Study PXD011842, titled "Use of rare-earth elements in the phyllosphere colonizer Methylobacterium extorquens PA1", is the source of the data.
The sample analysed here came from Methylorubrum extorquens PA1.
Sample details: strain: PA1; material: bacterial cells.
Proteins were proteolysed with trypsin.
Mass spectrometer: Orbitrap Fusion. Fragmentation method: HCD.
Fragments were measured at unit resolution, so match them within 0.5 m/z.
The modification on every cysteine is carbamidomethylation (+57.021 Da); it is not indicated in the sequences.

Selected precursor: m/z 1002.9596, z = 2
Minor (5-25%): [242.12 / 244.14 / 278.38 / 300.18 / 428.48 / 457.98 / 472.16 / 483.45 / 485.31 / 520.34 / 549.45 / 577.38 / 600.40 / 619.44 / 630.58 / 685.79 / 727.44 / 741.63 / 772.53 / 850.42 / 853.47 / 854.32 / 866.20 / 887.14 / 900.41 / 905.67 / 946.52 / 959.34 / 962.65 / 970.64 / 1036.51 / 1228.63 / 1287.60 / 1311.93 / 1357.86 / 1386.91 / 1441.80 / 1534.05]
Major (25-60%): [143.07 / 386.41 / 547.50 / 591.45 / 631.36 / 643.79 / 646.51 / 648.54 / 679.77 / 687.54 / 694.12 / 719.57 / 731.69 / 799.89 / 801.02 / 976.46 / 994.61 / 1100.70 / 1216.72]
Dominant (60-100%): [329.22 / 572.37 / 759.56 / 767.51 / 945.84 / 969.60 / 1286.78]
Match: DALGDFTGQMPGKDGGEPGR
Probability: 99%
Other candidates: none close
PTMs: none | Elemental formula: C83H129N25O31S | Calculated mass: 2003.9007 Da | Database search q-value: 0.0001 | Protein: Dual-specificity RNA methyltransferase RlmN (rlmN, A9W383) | Residues: 188-207 | Measured neutral mass: 2003.905 Da
Marked peaks:
329.22	y3+
572.37	y6+
687.54	y7+
969.60	y10+
485.31	y10++
1100.70	y11+
1228.63	y12+
643.79	y13++
1386.91	y14+
694.12	y14++
1534.05	y15+
767.51	y15++
853.47	y17++
945.84	y19++
300.18	b3+
472.16	b5+
619.44	b6+
905.67	b9+
1036.51	b10+
759.56	b8-H2O+
591.45	a6+
970.64	y10+ iso1